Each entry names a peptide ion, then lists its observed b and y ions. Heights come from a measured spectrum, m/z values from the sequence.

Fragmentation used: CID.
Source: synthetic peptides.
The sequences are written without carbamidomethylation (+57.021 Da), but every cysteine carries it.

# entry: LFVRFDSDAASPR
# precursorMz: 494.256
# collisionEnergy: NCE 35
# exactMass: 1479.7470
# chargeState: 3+
M/Z & intensity & ion \\
175.119 & 2 & y(1) \\
251.143 & 4 & y(5)(2+) \\
261.160 & 22 & b(2) \\
272.172 & 6 & y(2) \\
308.656 & 2 & y(6)(2+) \\
352.172 & 3 & y(7)(2+) \\
359.204 & 40 & y(3) \\
360.228 & 9 & b(3) \\
389.716 & 7 & b(6)(2+) \\
430.241 & 53 & y(4) \\
433.232 & 6 & b(7)(2+) \\
483.220 & 10 & y(9)(2+) \\
501.278 & 13 & y(5) \\
516.329 & 3 & b(4) \\
526.264 & 27 & b(9)(2+) \\
561.270 & 22 & y(10)(2+) \\
605.299 & 6 & b(11)(2+) \\
610.805 & 100 & y(11)(2+) \\
616.305 & 8 & y(6) \\
653.825 & 2 & b(12)(2+) \\
663.398 & 2 & b(5) \\
684.339 & 24 & y(12)(2+) \\
703.337 & 4 & y(7) \\
778.425 & 4 & b(6) \\
865.457 & 4 & b(7) \\
980.484 & 7 & b(8) \\
1051.521 & 2 & b(9) \\

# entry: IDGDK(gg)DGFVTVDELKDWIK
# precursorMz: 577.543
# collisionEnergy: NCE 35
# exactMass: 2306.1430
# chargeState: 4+
M/Z & intensity & ion \\
229.118 & 9 & b(2) \\
230.471 & 1 & y(5)(3+) \\
322.156 & 1 & b(5)(2+) \\
379.669 & 4 & b(6)(2+) \\
401.167 & 7 & b(4) \\
401.745 & 7 & y(6)(2+) \\
408.180 & 2 & b(7)(2+) \\
416.227 & 5 & y(10)(3+) \\
446.276 & 4 & y(3) \\
449.250 & 26 & y(11)(3+) \\
466.266 & 2 & y(7)(2+) \\
481.714 & 8 & b(8)(2+) \\
498.273 & 9 & y(12)(3+) \\
517.280 & 10 & y(13)(3+) \\
523.779 & 7 & y(8)(2+) \\
531.249 & 12 & b(9)(2+) \\
555.622 & 3 & y(14)(3+) \\
561.303 & 3 & y(4) \\
621.299 & 1 & b(16)(3+) \\
623.838 & 80 & y(10)(2+) \\
631.307 & 1 & b(11)(2+) \\
636.335 & 5 & y(15)(3+) \\
643.305 & 3 & b(5) \\
673.372 & 56 & y(11)(2+) \\
674.677 & 63 & y(16)(3+) \\
683.325 & 1 & b(17)(3+) \\
689.398 & 4 & y(5) \\
693.685 & 100 & y(17)(3+) \\
721.020 & 2 & b(18)(3+) \\
732.027 & 72 & y(18)(3+) \\
746.906 & 16 & y(12)(2+) \\
753.341 & 3 & b(13)(2+) \\
758.332 & 5 & b(6) \\
775.417 & 14 & y(13)(2+) \\
802.482 & 1 & y(6) \\
815.353 & 4 & b(7) \\
832.930 & 6 & y(14)(2+) \\
931.525 & 1 & y(7) \\
962.421 & 7 & b(8) \\

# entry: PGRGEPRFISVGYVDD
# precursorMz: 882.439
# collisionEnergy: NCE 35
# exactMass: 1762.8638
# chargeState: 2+
M/Z & intensity & ion \\
497.247 & 13 & b(5) \\
598.830 & 1 & b(11)(2+) \\
627.341 & 2 & b(12)(2+) \\
708.873 & 4 & b(13)(2+) \\
750.401 & 3 & b(7) \\
758.407 & 5 & b(14)(2+) \\
805.402 & 2 & y(14)(2+) \\
815.920 & 100 & b(15)(2+) \\
833.913 & 1 & y(15)(2+) \\
1267.632 & 15 & y(11) \\
1453.696 & 2 & y(13) \\

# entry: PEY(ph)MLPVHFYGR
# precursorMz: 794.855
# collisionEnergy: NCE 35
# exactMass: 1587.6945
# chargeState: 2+
M/Z & intensity & ion \\
227.103 & 1 & b(2) \\
389.703 & 4 & y(6)(2+) \\
395.204 & 5 & y(3) \\
438.230 & 3 & y(7)(2+) \\
470.132 & 16 & b(3) \\
494.772 & 3 & y(8)(2+) \\
524.222 & 1 & b(8)(2+) \\
542.272 & 16 & y(4) \\
560.292 & 2 & y(9)(2+) \\
597.756 & 4 & b(9)(2+) \\
601.173 & 23 & b(4) \\
679.331 & 21 & y(5) \\
681.807 & 20 & y(10)(2+) \\
707.799 & 7 & b(11)(2+) \\
714.257 & 38 & b(5) \\
746.328 & 19 & y(11)(2+) \\
778.399 & 21 & y(6) \\
811.310 & 1 & b(6) \\
875.452 & 100 & y(7) \\
910.378 & 7 & b(7) \\
988.536 & 14 & y(8) \\
1047.437 & 17 & b(8) \\
1119.577 & 7 & y(9) \\
1194.505 & 6 & b(9) \\
1357.569 & 3 & b(10) \\
1362.606 & 4 & y(10) \\
1414.590 & 3 & b(11) \\

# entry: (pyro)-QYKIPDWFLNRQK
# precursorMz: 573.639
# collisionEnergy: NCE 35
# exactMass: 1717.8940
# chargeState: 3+
M/Z & intensity & ion \\
275.103 & 4 & b(2) \\
329.703 & 6 & y(5)(2+) \\
403.198 & 11 & b(3) \\
431.272 & 3 & y(3) \\
457.724 & 1 & b(7)(2+) \\
496.277 & 100 & y(7)(2+) \\
516.282 & 40 & b(4) \\
531.258 & 4 & b(8)(2+) \\
545.315 & 24 & y(4) \\
553.791 & 2 & y(8)(2+) \\
602.317 & 75 & y(9)(2+) \\
658.399 & 33 & y(5) \\
722.872 & 5 & b(11)(2+) \\
728.361 & 25 & b(6) \\
786.902 & 3 & b(12)(2+) \\
805.468 & 6 & y(6) \\
914.441 & 8 & b(7) \\
991.547 & 2 & y(7) \\
1061.509 & 4 & b(8) \\

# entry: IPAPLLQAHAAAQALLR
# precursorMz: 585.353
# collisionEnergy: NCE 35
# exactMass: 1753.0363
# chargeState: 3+
M/Z & intensity & ion \\
211.144 & 8 & b(2) \\
282.181 & 9 & b(3) \\
288.203 & 4 & y(2) \\
401.287 & 4 & y(3) \\
407.251 & 2 & y(8)(2+) \\
471.282 & 15 & b(9)(2+) \\
472.324 & 8 & y(4) \\
475.780 & 4 & y(9)(2+) \\
506.801 & 9 & b(10)(2+) \\
511.299 & 6 & y(10)(2+) \\
542.319 & 9 & b(11)(2+) \\
575.328 & 42 & y(11)(2+) \\
600.383 & 4 & y(5) \\
631.870 & 13 & y(12)(2+) \\
641.867 & 9 & b(13)(2+) \\
671.420 & 9 & y(6) \\
677.385 & 8 & b(14)(2+) \\
688.412 & 9 & y(13)(2+) \\
733.461 & 2 & b(7) \\
736.938 & 100 & y(14)(2+) \\
742.457 & 13 & y(7) \\
772.457 & 100 & y(15)(2+) \\
790.470 & 2 & b(16)(2+) \\
804.498 & 4 & b(8) \\
813.494 & 11 & y(8) \\
820.983 & 74 & y(16)(2+) \\
950.553 & 2 & y(9) \\

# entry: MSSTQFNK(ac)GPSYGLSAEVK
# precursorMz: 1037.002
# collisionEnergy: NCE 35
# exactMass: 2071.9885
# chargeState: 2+
M/Z & intensity & ion \\
375.224 & 3 & y(3) \\
407.159 & 2 & b(4) \\
446.261 & 3 & y(4) \\
477.251 & 2 & y(9)(2+) \\
525.777 & 1 & y(10)(2+) \\
533.293 & 17 & y(5) \\
535.218 & 5 & b(5) \\
554.288 & 1 & y(11)(2+) \\
560.758 & 2 & b(10)(2+) \\
604.274 & 2 & b(11)(2+) \\
646.377 & 7 & y(6) \\
682.286 & 3 & b(6) \\
685.806 & 2 & b(12)(2+) \\
696.362 & 1 & y(13)(2+) \\
703.398 & 34 & y(7) \\
769.896 & 3 & y(14)(2+) \\
796.329 & 5 & b(7) \\
814.375 & 2 & b(15)(2+) \\
833.925 & 3 & y(15)(2+) \\
849.893 & 7 & b(16)(2+) \\
866.462 & 11 & y(8) \\
884.449 & 6 & y(16)(2+) \\
914.415 & 9 & b(17)(2+) \\
927.965 & 12 & y(17)(2+) \\
953.494 & 5 & y(9) \\
963.949 & 5 & b(18)(2+) \\
966.435 & 21 & b(8) \\
971.481 & 7 & y(18)(2+) \\
1023.456 & 12 & b(9) \\
1050.547 & 38 & y(10) \\
1107.568 & 100 & y(11) \\
1120.509 & 2 & b(10) \\
1207.541 & 4 & b(11) \\
1277.674 & 22 & y(12) \\
1370.604 & 7 & b(12) \\
1391.717 & 27 & y(13) \\
1427.626 & 2 & b(13) \\
1538.785 & 17 & y(14) \\
1540.710 & 12 & b(14) \\
1627.742 & 3 & b(15) \\
1666.844 & 3 & y(15) \\
1698.779 & 3 & b(16) \\
1827.822 & 5 & b(17) \\
1926.890 & 3 & b(18) \\

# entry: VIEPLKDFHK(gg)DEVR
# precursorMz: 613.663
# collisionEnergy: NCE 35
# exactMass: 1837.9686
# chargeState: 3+
M/Z & intensity & ion \\
213.160 & 12 & b(2) \\
259.632 & 1 & y(4)(2+) \\
274.187 & 15 & y(2) \\
340.721 & 2 & b(6)(2+) \\
342.202 & 5 & b(3) \\
380.701 & 2 & y(5)(2+) \\
403.230 & 7 & y(3) \\
439.255 & 2 & b(4) \\
449.230 & 4 & y(6)(2+) \\
518.257 & 9 & y(4) \\
522.765 & 91 & y(7)(2+) \\
540.298 & 5 & b(9)(2+) \\
552.339 & 3 & b(5) \\
580.278 & 15 & y(8)(2+) \\
644.326 & 8 & y(9)(2+) \\
661.367 & 4 & b(10)(2+) \\
680.434 & 2 & b(6) \\
700.868 & 6 & y(10)(2+) \\
718.880 & 5 & b(11)(2+) \\
749.394 & 100 & y(11)(2+) \\
760.395 & 11 & y(5) \\
783.402 & 18 & b(12)(2+) \\
795.461 & 30 & b(7) \\
813.915 & 87 & y(12)(2+) \\
832.936 & 5 & b(13)(2+) \\
870.457 & 14 & y(13)(2+) \\
897.454 & 2 & y(6) \\
942.529 & 1 & b(8) \\
1044.522 & 2 & y(7) \\
1079.588 & 3 & b(9) \\
1159.549 & 3 & y(8) \\

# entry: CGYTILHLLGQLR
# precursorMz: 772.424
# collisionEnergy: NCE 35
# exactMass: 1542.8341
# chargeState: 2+
M/Z & intensity & ion \\
288.203 & 2 & y(2) \\
381.123 & 16 & b(3) \\
416.262 & 3 & y(3) \\
418.759 & 3 & y(7)(2+) \\
423.202 & 5 & b(7)(2+) \\
473.283 & 33 & y(4) \\
475.301 & 5 & y(8)(2+) \\
479.744 & 3 & b(8)(2+) \\
482.170 & 7 & b(4) \\
531.843 & 11 & y(9)(2+) \\
536.286 & 2 & b(9)(2+) \\
582.367 & 5 & y(10)(2+) \\
586.367 & 52 & y(5) \\
595.254 & 4 & b(5) \\
628.826 & 4 & b(11)(2+) \\
663.898 & 18 & y(11)(2+) \\
685.368 & 4 & b(12)(2+) \\
692.409 & 3 & y(12)(2+) \\
699.451 & 46 & y(6) \\
708.339 & 13 & b(6) \\
836.510 & 100 & y(7) \\
845.397 & 20 & b(7) \\
949.594 & 74 & y(8) \\
958.482 & 31 & b(8) \\
1062.678 & 21 & y(9) \\
1071.566 & 30 & b(9) \\
1128.587 & 4 & b(10) \\
1163.726 & 16 & y(10) \\
1256.646 & 6 & b(11) \\
1326.789 & 2 & y(11) \\
1369.730 & 7 & b(12) \\

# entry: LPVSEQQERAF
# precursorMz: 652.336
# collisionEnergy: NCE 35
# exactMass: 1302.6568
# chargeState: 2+
M/Z & intensity & ion \\
211.144 & 7 & b(2) \\
237.123 & 2 & y(2) \\
310.213 & 8 & b(3) \\
393.224 & 15 & y(3) \\
397.245 & 3 & b(4) \\
497.733 & 1 & y(8)(2+) \\
522.267 & 15 & y(4) \\
526.287 & 8 & b(5) \\
534.278 & 32 & b(9)(2+) \\
547.267 & 6 & y(9)(2+) \\
569.796 & 41 & b(10)(2+) \\
595.794 & 100 & y(10)(2+) \\
778.384 & 22 & y(6) \\
782.404 & 5 & b(7) \\
907.427 & 14 & y(7) \\
911.447 & 6 & b(8) \\
994.459 & 60 & y(8) \\
1067.548 & 3 & b(9) \\
1093.527 & 20 & y(9) \\
1138.585 & 1 & b(10) \\
1190.580 & 4 & y(10) \\

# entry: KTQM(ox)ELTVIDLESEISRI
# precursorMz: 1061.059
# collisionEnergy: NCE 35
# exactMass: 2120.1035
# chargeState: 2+
M/Z & intensity & ion \\
358.208 & 14 & b(3) \\
488.319 & 5 & y(4) \\
505.244 & 14 & b(4) \\
617.362 & 5 & y(5) \\
634.286 & 9 & b(5) \\
687.877 & 9 & y(12)(2+) \\
704.394 & 36 & y(6) \\
744.419 & 9 & y(13)(2+) \\
747.371 & 14 & b(6) \\
808.941 & 18 & y(14)(2+) \\
817.403 & 23 & b(14)(2+) \\
833.436 & 32 & y(7) \\
848.418 & 14 & b(7) \\
873.945 & 14 & b(15)(2+) \\
917.461 & 5 & b(16)(2+) \\
946.520 & 100 & y(8) \\
947.487 & 86 & b(8) \\
995.512 & 64 & b(17)(2+) \\
997.012 & 41 & y(17)(2+) \\
1174.631 & 50 & y(10) \\
1175.598 & 50 & b(10) \\
1273.700 & 27 & y(11) \\
1288.682 & 5 & b(11) \\
1374.747 & 41 & y(12) \\
1417.724 & 9 & b(12) \\
1487.832 & 14 & y(13) \\
1616.874 & 9 & y(14) \\
1763.910 & 5 & y(15) \\

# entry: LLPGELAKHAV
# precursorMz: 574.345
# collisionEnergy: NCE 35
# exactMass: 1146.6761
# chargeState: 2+
M/Z & intensity & ion \\
227.175 & 2 & b(2) \\
326.182 & 1 & y(3) \\
411.758 & 3 & b(8)(2+) \\
461.261 & 100 & y(9)(2+) \\
515.806 & 8 & b(10)(2+) \\
517.803 & 2 & y(10)(2+) \\
525.314 & 5 & y(5) \\
638.398 & 1 & y(6) \\
824.462 & 1 & y(8) \\
921.515 & 9 & y(9) \\

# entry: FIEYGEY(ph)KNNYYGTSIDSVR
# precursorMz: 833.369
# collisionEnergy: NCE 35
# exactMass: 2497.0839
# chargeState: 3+
M/Z & intensity & ion \\
261.160 & 8 & b(2) \\
274.187 & 1 & y(2) \\
295.169 & 2 & y(5)(2+) \\
338.685 & 1 & y(6)(2+) \\
361.219 & 19 & y(3) \\
389.209 & 3 & y(7)(2+) \\
390.202 & 15 & b(3) \\
476.246 & 21 & y(4) \\
499.251 & 8 & y(9)(2+) \\
553.266 & 13 & b(4) \\
555.731 & 4 & b(8)(2+) \\
580.783 & 3 & y(10)(2+) \\
589.330 & 22 & y(5) \\
610.287 & 4 & b(5) \\
612.752 & 9 & b(9)(2+) \\
669.774 & 19 & b(10)(2+) \\
676.362 & 33 & y(6) \\
694.826 & 9 & y(12)(2+) \\
739.330 & 17 & b(6) \\
751.305 & 100 & b(11)(2+) \\
758.873 & 11 & y(13)(2+) \\
777.410 & 24 & y(7) \\
861.348 & 8 & b(13)(2+) \\
880.388 & 15 & y(14)(2+) \\
911.872 & 7 & b(14)(2+) \\
944.909 & 8 & y(15)(2+) \\
955.388 & 8 & b(15)(2+) \\
973.420 & 62 & y(16)(2+) \\
982.359 & 10 & b(7) \\
997.495 & 77 & y(9) \\
1054.952 & 28 & y(17)(2+) \\
1069.443 & 13 & b(17)(2+) \\
1110.454 & 36 & b(8) \\
1112.959 & 11 & b(18)(2+) \\
1119.473 & 45 & y(18)(2+) \\
1160.558 & 9 & y(10) \\
1162.493 & 4 & b(19)(2+) \\
1176.015 & 3 & y(19)(2+) \\
1224.497 & 8 & b(9) \\
1274.601 & 1 & y(11) \\
1338.540 & 6 & b(10) \\
1388.644 & 2 & y(12) \\
1501.604 & 9 & b(11) \\